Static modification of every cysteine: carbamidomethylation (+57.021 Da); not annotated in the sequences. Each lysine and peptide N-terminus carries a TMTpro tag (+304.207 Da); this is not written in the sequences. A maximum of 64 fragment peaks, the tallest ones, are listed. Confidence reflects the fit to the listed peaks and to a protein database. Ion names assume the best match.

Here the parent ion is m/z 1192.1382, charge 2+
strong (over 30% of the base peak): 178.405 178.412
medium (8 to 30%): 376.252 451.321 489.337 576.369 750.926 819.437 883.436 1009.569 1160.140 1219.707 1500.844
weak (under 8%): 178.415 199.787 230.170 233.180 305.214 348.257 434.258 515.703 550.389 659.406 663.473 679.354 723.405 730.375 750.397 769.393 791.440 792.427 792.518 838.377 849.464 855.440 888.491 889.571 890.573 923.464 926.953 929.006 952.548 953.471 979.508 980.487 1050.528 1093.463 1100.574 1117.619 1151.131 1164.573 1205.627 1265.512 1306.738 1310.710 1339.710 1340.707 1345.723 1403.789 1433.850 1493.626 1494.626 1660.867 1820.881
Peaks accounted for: y1 451.321, y2 550.389, y3 663.473, y4 792.518, y5 952.548, y6 1009.569, y8 1219.707, y9 1306.738, y10 1403.789, y11 1500.844, y11++ 750.926, y12 1660.867, b1 376.252, b2 489.337, b3 576.369, b4 723.405, b5 883.436, b6 980.487, b8 1164.573, b4-CH4SO 659.406, b5-CH4SO 819.437, b8-CH4SO 1100.574, b10-CH4SO 1310.710, a1 348.257, a5 855.440, parent-CH4SO++ 1160.140, tag ion 305.214
Putative IDs: {"ALSM[+15.9949]CPPSPLGCELVK": 0.99}
Mods: oxidation on M4 | Molecular formula: C91[13C]14H177N21[15N]4O30S3 | Error: +0.5 ppm | Matched intensity: 50% | Backbone bonds with an ion: 14 of 15 | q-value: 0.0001 | Source protein: Insulin-like growth factor-binding protein 5 (IGFBP5, P24593) | Organism: Homo sapiens | Observed mass: 2382.262 Da | Residues whose order the peaks leave open: P9-L10

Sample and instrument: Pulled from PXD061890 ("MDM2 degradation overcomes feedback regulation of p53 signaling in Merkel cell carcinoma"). Sampled organism(s): Homo sapiens. The proteins underwent trypsin digestion. The mass spectrometer used was Orbitrap Fusion Lumos, with HCD as the fragmentation method.